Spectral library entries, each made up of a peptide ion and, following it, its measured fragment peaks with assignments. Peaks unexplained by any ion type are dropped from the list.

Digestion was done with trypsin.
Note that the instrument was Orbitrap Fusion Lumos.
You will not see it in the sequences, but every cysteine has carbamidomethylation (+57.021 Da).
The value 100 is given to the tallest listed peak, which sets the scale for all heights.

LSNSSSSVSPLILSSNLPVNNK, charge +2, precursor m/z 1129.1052
-----
> 129.101  4 y1-H2O
> 147.112  3 y1
> 169.133  3 PV-CO internal
> 183.148  2 PL-CO internal
> 197.128  3 PV internal
> 201.123  6 b2
> 202.082  11 SN internal
> 211.144  6 PL internal
> 227.175  2 LI internal
> 229.093  2 NN internal
> 244.129  2 y2-NH3
> 261.155  6 y2
> 271.103  5 SNS-H2O internal
> 289.114  8 SNS internal
> 297.155  3 b3-H2O
> 298.177  6 SPL internal
> 311.171  8 PVN internal
> 315.165  4 b3
> 324.226  10 PLI internal
> 375.198  21 y3
> 384.187  5 b4-H2O
> 402.197  11 b4
> 411.261  6 SPLI internal
> 425.212  5 PVNN internal
> 437.310  4 PLIL internal
> 471.219  4 b5-H2O
> 474.265  3 y4
> 489.230  3 b5
> 524.344  8 PLILS internal
> 554.293  23 y5-NH3
> 558.249  3 b6-H2O
> 571.319  100 y5
> 667.371  2 y6-NH3
> 684.403  17 y6
> 744.353  2 b8-H2O
> 781.417  2 y7-NH3
> 798.450  7 y7
> 832.373  2 b9-NH3
> 885.477  12 y8
> 955.487  6 y9-NH3
> 972.508  23 y9
> 1068.575  5 y10-NH3
> 1085.590  24 y10
> 1198.673  8 y11
> 1408.810  29 y13
> 1495.848  24 y14
-----
Match confidence: 99%

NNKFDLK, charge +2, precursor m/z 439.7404
-----
> 120.080  6 imm(F)
> 129.102  100 y1-H2O
> 130.086  50 y1-NH3
> 147.113  66 y1
> 212.066  6 b2-NH3
> 229.094  7 b2
> 242.186  6 y2-H2O
> 260.196  51 y2
> 375.225  6 y3
> 382.718  6 y6²⁺
> 431.226  7 prec-NH3²⁺
> 522.295  19 y4
> 602.256  7 b5-NH3
> 619.285  11 b5
> 650.382  11 y5
> 747.407  6 y6-NH3
> 764.426  8 y6
-----
Match confidence: 99%

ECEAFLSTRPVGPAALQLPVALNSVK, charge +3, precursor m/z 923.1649
-----
> 101.070  4 imm(Q)
> 102.055  8 a1
> 120.080  4 imm(F)
> 129.102  3 y1-H2O
> 147.112  7 y1
> 169.133  9 PV-CO internal
> 185.128  3 AL internal
> 197.128  10 PV internal
> 201.086  3 EA internal
> 214.155  4 LQ-CO internal
> 240.134  4 PAA internal
> 242.150  7 LQ internal
> 246.180  4 y2
> 262.085  4 a2
> 268.164  18 PVA internal
> 272.069  34 b2-H2O
> 290.080  18 b2
> 297.155  3 GPAA internal
> 333.212  7 y3
> 345.188  3 STR internal
> 361.116  9 CEA internal
> 381.247  11 LPVA internal
> 401.112  32 b3-H2O
> 414.248  5 y8²⁺
> 419.122  10 b3
> 430.227  5 y4-NH3
> 447.255  16 y4
> 472.149  30 b4-H2O
> 490.160  7 b4
> 495.289  8 PVALN internal
> 560.337  13 y5
> 582.323  3 PVALNS internal
> 619.216  9 b5-H2O
> 631.375  23 y6
> 637.228  4 b5
> 730.444  5 y7
> 827.497  100 y8
> 940.581  24 y9
> 1051.614  13 y10-NH3
> 1068.637  15 y10
> 1076.479  4 b9-H2O
> 1094.494  9 b9
> 1181.718  7 y11
> 1252.746  4 y12
> 1272.596  3 b11-H2O
> 1347.640  7 b12
> 1931.138  5 y19
> 2001.140  5 y20-NH3
> 2018.174  34 y20
> 2131.264  28 y21
> 2349.350  16 y23
> 2478.401  13 y24
-----
Match confidence: 99%

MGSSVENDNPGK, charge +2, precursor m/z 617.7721
-----
> 102.055  4 imm(E)
> 104.053  48 imm(M)
> 129.102  38 y1-H2O
> 130.086  8 y1-NH3
> 147.113  29 y1
> 155.081  5 PG internal
> 161.074  9 a2
> 175.071  5 SS internal
> 186.123  19 y2-H2O
> 189.069  46 b2
> 201.123  8 VE-CO internal
> 204.134  19 y2
> 216.096  13 EN-CO internal
> 226.081  7 EN-H2O internal
> 229.117  13 VE internal
> 230.076  5 ND internal
> 244.092  43 EN internal
> 276.101  27 b3
> 301.186  84 y3
> 343.159  24 VEN internal
> 345.122  16 b4-H2O
> 363.133  6 b4
> 415.229  21 y4
> 530.252  12 y5
> 644.296  37 y6
> 755.332  18 y7-H2O
> 756.316  10 y7-NH3
> 773.339  100 y7
> 872.412  29 y8
> 959.443  46 y9
> 1046.475  19 y10
> 1085.480  6 y11-H2O
> 1103.498  56 y11
-----
Match confidence: 99%